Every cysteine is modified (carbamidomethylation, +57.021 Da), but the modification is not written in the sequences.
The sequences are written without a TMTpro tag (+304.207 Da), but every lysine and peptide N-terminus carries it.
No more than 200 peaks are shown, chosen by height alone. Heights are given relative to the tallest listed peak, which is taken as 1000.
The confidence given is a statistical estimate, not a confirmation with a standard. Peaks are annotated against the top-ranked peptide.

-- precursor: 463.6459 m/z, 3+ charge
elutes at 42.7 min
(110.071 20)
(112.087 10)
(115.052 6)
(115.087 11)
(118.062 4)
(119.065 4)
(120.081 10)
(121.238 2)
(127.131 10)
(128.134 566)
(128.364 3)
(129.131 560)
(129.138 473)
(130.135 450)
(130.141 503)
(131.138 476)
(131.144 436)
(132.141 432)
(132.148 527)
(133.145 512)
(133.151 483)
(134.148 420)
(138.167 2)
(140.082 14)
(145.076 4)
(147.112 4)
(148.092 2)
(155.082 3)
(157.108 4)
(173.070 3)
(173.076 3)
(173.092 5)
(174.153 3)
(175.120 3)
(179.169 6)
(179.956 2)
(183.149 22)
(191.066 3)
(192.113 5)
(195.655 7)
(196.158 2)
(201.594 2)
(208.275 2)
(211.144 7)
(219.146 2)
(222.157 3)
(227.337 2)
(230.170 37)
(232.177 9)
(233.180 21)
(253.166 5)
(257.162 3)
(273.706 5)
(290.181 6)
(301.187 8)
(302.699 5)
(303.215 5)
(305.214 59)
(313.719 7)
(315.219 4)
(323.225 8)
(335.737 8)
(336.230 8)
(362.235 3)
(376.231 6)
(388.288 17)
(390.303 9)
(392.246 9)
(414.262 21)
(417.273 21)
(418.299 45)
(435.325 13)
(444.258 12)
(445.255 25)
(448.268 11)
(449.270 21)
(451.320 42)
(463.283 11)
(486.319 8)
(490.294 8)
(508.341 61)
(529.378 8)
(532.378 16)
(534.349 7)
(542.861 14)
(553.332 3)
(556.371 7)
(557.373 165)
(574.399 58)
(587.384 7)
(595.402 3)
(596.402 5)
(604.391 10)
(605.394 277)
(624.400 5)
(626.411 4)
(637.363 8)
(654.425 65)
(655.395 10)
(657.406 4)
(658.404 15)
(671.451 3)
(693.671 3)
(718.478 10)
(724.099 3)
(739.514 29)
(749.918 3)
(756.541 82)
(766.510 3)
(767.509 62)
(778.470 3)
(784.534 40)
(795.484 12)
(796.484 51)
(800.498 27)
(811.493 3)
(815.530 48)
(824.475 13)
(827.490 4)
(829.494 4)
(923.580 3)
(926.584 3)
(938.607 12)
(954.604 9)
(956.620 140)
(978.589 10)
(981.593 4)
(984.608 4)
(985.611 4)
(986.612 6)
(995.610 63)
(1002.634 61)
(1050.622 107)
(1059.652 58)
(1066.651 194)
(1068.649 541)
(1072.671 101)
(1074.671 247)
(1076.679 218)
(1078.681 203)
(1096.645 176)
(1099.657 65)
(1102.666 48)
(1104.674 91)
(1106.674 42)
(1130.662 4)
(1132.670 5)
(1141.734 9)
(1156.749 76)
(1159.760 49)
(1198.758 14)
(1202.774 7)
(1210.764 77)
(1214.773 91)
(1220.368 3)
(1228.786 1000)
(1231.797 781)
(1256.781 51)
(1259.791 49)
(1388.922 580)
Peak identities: [(1388.922, "parent"), (128.134, "reporter ion"), (129.131, "reporter ion"), (132.148, "reporter ion"), (133.145, "reporter ion"), (130.141, "reporter ion"), (133.151, "reporter ion"), (131.138, "reporter ion"), (129.138, "reporter ion"), (130.135, "reporter ion"), (131.144, "reporter ion"), (132.141, "reporter ion"), (134.148, "reporter ion"), (605.394, "y3"), (557.373, "b2-NH3"), (756.541, "a4"), (654.425, "b3-NH3"), (767.509, "b4-NH3"), (508.341, "y2"), (305.214, "whole tag"), (574.399, "b2"), (815.530, "y5"), (418.299, "b1"), (451.320, "y1"), (784.534, "b4"), (938.607, "b6"), (112.087, "immonium R-NH3"), (718.478, "y4"), (127.131, "reporter ion"), (954.604, "y6-NH3"), (390.303, "a1"), (486.319, "y6++"), (336.230, "b3++"), (587.384, "y3-H2O"), (671.451, "b3")]
Proposed peptides:
1. LRPLPGK	0.90
PTMs: only the fixed ones
Theoretical neutral mass: 1387.9161 Da
Error: -0.1 ppm
Share of listed intensity explained: 58%
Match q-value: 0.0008
Observed mass: 1387.916 Da
Residues whose order the peaks leave open: none

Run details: Sample: Rattus norvegicus. Experimental condition: material: hippocampus; time: aged (70 weeks old at start); tmt mix: ethanol gavage and water gavage rats; fraction: 22. Peptides were generated by digestion with trypsin. MS instrument: Q Exactive HF.